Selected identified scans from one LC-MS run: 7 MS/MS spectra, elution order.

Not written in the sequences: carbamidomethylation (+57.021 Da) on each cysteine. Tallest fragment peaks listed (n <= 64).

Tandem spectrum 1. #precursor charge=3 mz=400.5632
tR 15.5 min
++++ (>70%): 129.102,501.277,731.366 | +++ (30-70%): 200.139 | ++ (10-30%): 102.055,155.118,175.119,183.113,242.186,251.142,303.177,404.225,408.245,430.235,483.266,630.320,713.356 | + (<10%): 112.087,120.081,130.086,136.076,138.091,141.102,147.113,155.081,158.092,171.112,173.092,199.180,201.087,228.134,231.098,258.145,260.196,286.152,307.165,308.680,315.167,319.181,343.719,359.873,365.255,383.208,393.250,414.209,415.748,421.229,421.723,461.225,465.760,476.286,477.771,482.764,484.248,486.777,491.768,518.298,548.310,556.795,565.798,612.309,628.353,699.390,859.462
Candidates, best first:
#1 NLLKTEPTQR	99%
Theoretical neutral mass: 1198.6670 Da; Precursor error: +0.7 ppm; Share of listed intensity explained: 60%; Taxon: Homo sapiens; Order not fixed by the main ion series: N1-L2
Peak labels: y1 = 175.119; y2 = 303.177; y3 = 404.225; y4 = 501.277; y4++ = 251.142; y5 = 630.320; y6 = 731.366; y7 = 859.462; y7++ = 430.235; y8++ = 486.777; b2 = 228.134; y1-NH3 = 158.092; y2-NH3 = 286.152; y4-H2O = 483.266; y4-NH3 = 484.248; y5-H2O = 612.309; y6-H2O = 713.356; y7-H2O++ = 421.229; y7-NH3++ = 421.723; y8-H2O++ = 477.771; a2 = 200.139; int TE = 231.098; int LK = 242.186; immonium E = 102.055; immonium R-NH3 = 112.087

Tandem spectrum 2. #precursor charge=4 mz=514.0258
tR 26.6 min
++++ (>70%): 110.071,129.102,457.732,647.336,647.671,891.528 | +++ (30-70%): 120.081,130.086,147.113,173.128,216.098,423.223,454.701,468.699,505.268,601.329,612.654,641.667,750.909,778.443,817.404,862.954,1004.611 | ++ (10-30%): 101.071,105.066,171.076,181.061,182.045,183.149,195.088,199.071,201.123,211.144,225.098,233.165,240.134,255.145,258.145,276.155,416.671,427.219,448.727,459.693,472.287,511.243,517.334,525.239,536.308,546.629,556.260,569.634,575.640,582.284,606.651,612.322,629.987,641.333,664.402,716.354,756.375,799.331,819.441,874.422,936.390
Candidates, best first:
#1 LSQSHSNTGHIINKLFEK	99%
Theoretical neutral mass: 2052.0752 Da; Precursor error: -0.6 ppm; Share of listed intensity explained: 55%; Taxon: Homo sapiens; Order not fixed by the main ion series: S6-H10
Peak labels: y1 = 147.113; y2 = 276.155; y3 = 423.223; y4 = 536.308; y5 = 664.402; y6 = 778.443; y7 = 891.528; y8 = 1004.611; y13++ = 750.909; y14++ = 819.441; y14+++ = 546.629; y15++ = 862.954; y15+++ = 575.640; y17+++ = 647.336; b2 = 201.123; b10++ = 525.239; y1-H2O = 129.102; y1-NH3 = 130.086; y2-H2O = 258.145; a2 = 173.128; int GH = 195.088; int SQ = 216.098; int SH = 225.098; immonium Q = 101.071; immonium H = 110.071; immonium F = 120.081; y17+++ iso1 = 647.671

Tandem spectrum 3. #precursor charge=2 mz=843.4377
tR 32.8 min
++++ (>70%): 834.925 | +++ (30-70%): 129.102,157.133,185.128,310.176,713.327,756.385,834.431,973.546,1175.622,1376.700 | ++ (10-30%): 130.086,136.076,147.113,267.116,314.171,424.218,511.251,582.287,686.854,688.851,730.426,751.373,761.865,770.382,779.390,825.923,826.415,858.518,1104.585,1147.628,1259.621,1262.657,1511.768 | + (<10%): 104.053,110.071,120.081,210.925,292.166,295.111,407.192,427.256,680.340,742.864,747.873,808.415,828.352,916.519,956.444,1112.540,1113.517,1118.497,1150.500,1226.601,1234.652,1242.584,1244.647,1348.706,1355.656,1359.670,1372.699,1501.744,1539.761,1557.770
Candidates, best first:
#1 ALELFRKDMASNYK	99%
Theoretical neutral mass: 1684.8607 Da; Precursor error: +0.1 ppm; Share of listed intensity explained: 84%; Taxon: Homo sapiens; Order not fixed by the main ion series: A1-L2
Peak labels: y1 = 147.113; y2 = 310.176; y3 = 424.218; y4 = 511.251; y5 = 582.287; y6 = 713.327; y7 = 828.352; y8 = 956.444; y9 = 1112.540; y10 = 1259.621; y11 = 1372.699; y11++ = 686.854; y12 = 1501.744; y12++ = 751.373; b2 = 185.128; b3 = 314.171; b4 = 427.256; b6 = 730.426; b7 = 858.518; b8 = 973.546; b9 = 1104.585; b10 = 1175.622; b11 = 1262.657; b12 = 1376.700; b12++ = 688.851; b13 = 1539.761; b13++ = 770.382; y1-H2O = 129.102; y1-NH3 = 130.086; y2-H2O = 292.166; y3-NH3 = 407.192; y10-NH3 = 1242.584; y12-NH3++ = 742.864; b11-H2O = 1244.647; b12-NH3 = 1359.670; b12-NH3++ = 680.340; b13-NH3++ = 761.865; a2 = 157.133; a10 = 1147.628; a11 = 1234.652; a12 = 1348.706; a13 = 1511.768; parent-H2O++ = 834.431; parent-NH3++ = 834.925; immonium M = 104.053; immonium F = 120.081; immonium Y = 136.076

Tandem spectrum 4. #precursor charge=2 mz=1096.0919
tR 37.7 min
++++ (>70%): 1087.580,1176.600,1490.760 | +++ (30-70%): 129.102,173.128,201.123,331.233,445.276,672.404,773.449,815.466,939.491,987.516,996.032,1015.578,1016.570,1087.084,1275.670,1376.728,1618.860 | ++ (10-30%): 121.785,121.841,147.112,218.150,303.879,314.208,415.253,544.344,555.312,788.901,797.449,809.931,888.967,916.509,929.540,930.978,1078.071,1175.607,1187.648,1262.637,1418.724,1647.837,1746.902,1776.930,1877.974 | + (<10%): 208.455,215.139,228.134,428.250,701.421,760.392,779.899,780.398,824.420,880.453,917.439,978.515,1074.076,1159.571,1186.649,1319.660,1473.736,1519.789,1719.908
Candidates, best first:
#1 TVLTGTKNTVCSGVTGAVNLAK	99%
Theoretical neutral mass: 2190.1678 Da; Precursor error: +0.7 ppm; Share of listed intensity explained: 93%; Taxon: Homo sapiens; Order not fixed by the main ion series: T1-V2
Peak labels: y1 = 147.112; y2 = 218.150; y3 = 331.233; y4 = 445.276; y5 = 544.344; y7 = 672.404; y8 = 773.449; y10 = 929.540; y11 = 1016.570; y12 = 1176.600; y13 = 1275.670; y14 = 1376.728; y15 = 1490.760; y16 = 1618.860; y16++ = 809.931; y17 = 1719.908; y18 = 1776.930; y18++ = 888.967; y19 = 1877.974; y19++ = 939.491; y20++ = 996.032; b2 = 201.123; b3 = 314.208; b4 = 415.253; b7 = 701.421; b8 = 815.466; b9 = 916.509; b10 = 1015.578; b11 = 1175.607; b12 = 1262.637; b13 = 1319.660; b14 = 1418.724; b15 = 1519.789; b15++ = 760.392; b16++ = 788.901; b17 = 1647.837; b17++ = 824.420; b18 = 1746.902; b19++ = 930.978; b20++ = 987.516; y1-H2O = 129.102; y4-NH3 = 428.250; y12-NH3 = 1159.571; y15-NH3 = 1473.736; y18-NH3++ = 880.453; b6-H2O = 555.312; b8-H2O = 797.449; b16-H2O++ = 779.899; b20-H2O++ = 978.515; a2 = 173.128; parent-H2O++ = 1087.084; parent-NH3++ = 1087.580; int LT = 215.139; int NL = 228.134; b16-H2O++ iso1 = 780.398

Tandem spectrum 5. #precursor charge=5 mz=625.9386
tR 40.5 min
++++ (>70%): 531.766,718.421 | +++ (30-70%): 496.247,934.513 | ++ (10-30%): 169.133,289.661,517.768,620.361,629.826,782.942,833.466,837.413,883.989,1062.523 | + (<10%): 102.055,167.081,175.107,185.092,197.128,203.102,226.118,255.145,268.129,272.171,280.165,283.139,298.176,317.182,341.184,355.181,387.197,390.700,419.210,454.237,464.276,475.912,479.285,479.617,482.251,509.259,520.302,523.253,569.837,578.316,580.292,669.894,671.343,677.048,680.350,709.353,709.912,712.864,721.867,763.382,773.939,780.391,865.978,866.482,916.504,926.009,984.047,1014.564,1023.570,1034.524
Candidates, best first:
#1 VRAHNMAGPGAPVTTTEPVTVQEILQRPR	99%
Theoretical neutral mass: 3124.6564 Da; Precursor error: +0.1 ppm; Share of listed intensity explained: 89%; Taxon: Homo sapiens; Order not fixed by the main ion series: V1-H4, P9-G10, Q22-R27, P28-R29
Peak labels: y2 = 272.171; y8++ = 520.302; y9++ = 569.837; y10++ = 620.361; y11++ = 669.894; y12++ = 718.421; y12+++ = 479.285; y13++ = 782.942; y14++ = 833.466; y15++ = 883.989; y16++ = 934.513; y17++ = 984.047; b4 = 464.276; b5 = 578.316; b5++ = 289.661; b6 = 709.353; b6++ = 355.181; b7 = 780.391; b7++ = 390.700; b8 = 837.413; b8++ = 419.210; b10++ = 496.247; b11 = 1062.523; b11++ = 531.766; b12++ = 580.292; b12+++ = 387.197; b13++ = 629.826; b14++ = 680.350; y2-NH3 = 255.145; y12-NH3++ = 709.912; y13-H2O++ = 773.939; y18-H2O++ = 1023.570; b11-NH3++ = 523.253; b14-H2O++ = 671.343; b15-H2O++ = 721.867; a11 = 1034.524; int PV-CO = 169.133; int TT-CO = 175.107; int TT-H2O = 185.092; int PV = 197.128; int TT = 203.102; int AGP = 226.118; int PVT-H2O = 280.165; int AGPG = 283.139; int PVT = 298.176; immonium E = 102.055; y12+++ iso1 = 479.617

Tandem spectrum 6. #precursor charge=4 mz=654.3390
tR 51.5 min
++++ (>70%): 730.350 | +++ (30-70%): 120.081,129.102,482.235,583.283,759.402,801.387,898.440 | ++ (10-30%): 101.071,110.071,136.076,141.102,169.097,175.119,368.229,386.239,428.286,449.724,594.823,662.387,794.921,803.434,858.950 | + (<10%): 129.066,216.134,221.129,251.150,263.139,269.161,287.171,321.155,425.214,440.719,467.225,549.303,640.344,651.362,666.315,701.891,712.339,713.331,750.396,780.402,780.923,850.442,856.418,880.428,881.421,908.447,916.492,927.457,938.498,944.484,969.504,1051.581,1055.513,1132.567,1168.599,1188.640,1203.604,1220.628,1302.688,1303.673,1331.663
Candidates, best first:
#1 ASKVYLFELHITDAQPAFTGSYR	99%
Theoretical neutral mass: 2613.3227 Da; Precursor error: +1.6 ppm; Share of listed intensity explained: 79%; Taxon: Homo sapiens; Order not fixed by the main ion series: A1-K3, F7-E8, S21-Y22
Peak labels: y1 = 175.119; y3 = 425.214; y4 = 482.235; y5 = 583.283; y6 = 730.350; y7 = 801.387; y8 = 898.440; y8++ = 449.724; b3 = 287.171; b4 = 386.239; b5 = 549.303; b6 = 662.387; b8 = 938.498; b9 = 1051.581; b10 = 1188.640; b10++ = 594.823; b11++ = 651.362; b12++ = 701.891; b13++ = 759.402; b14++ = 794.921; b15++ = 858.950; y2-NH3 = 321.155; y6-H2O = 712.339; y6-NH3 = 713.331; y8-H2O = 880.428; y8-NH3 = 881.421; y8-H2O++ = 440.719; b3-H2O = 269.161; b4-H2O = 368.229; b13-H2O++ = 750.396; b15-NH3++ = 850.442; int PA-CO = 141.102; int PA = 169.097; int SK = 216.134; int LH = 251.150; int VY = 263.139; int HITD = 467.225; immonium Q = 101.071; immonium H = 110.071; immonium F = 120.081; immonium Y = 136.076

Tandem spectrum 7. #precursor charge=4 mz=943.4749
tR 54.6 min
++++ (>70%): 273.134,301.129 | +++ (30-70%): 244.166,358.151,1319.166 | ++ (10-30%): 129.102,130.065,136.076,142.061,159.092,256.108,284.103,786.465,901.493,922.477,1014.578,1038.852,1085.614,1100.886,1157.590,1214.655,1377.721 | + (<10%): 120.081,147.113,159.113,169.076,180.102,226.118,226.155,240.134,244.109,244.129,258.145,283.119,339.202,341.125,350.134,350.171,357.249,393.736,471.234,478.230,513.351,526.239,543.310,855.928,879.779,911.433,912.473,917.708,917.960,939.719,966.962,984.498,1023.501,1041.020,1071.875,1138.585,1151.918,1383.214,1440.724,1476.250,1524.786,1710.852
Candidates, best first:
#1 NWGLSVYADKPETTKEQLGEFYEALDCLRIPK	99%
Theoretical neutral mass: 3769.8662 Da; Precursor error: +1.1 ppm; Share of listed intensity explained: 86%; Taxon: Homo sapiens; Order not fixed by the main ion series: N1-W2, P11-K15, E16-Q17, G19-E20, C27-L28
Peak labels: y1 = 147.113; y2 = 244.166; y3 = 357.249; y4 = 513.351; y6 = 786.465; y6++ = 393.736; y7 = 901.493; y8 = 1014.578; y9 = 1085.614; y9++ = 543.310; y10 = 1214.655; y11 = 1377.721; y12 = 1524.786; y14 = 1710.852; y14++ = 855.928; y15++ = 912.473; y17++ = 1041.020; y22++ = 1319.166; y22+++ = 879.779; y23++ = 1383.214; y23+++ = 922.477; y24++ = 1440.724; y25++ = 1476.250; y25+++ = 984.498; y26+++ = 1038.852; y27+++ = 1071.875; y28+++ = 1100.886; y29+++ = 1138.585; y30+++ = 1157.590; b2 = 301.129; b3 = 358.151; b4 = 471.234; y1-H2O = 129.102; y2-H2O = 226.155; b2-H2O = 283.119; b2-NH3 = 284.103; b3-NH3 = 341.125; a2 = 273.134; int KE-H2O = 240.134; int WG = 244.109; int DK = 244.129; int KE = 258.145; int YAD = 350.134; int SVY = 350.171; int YADK = 478.230; immonium F = 120.081; immonium Y = 136.076; immonium W = 159.092

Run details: Taxonomy: Homo sapiens. The sample: material: right atrium biopsy; clinical group: mitral valve regurgitation; fraction: 5. enzyme=trypsin. Spectra were acquired by HCD fragmentation; the instrument was Q Exactive.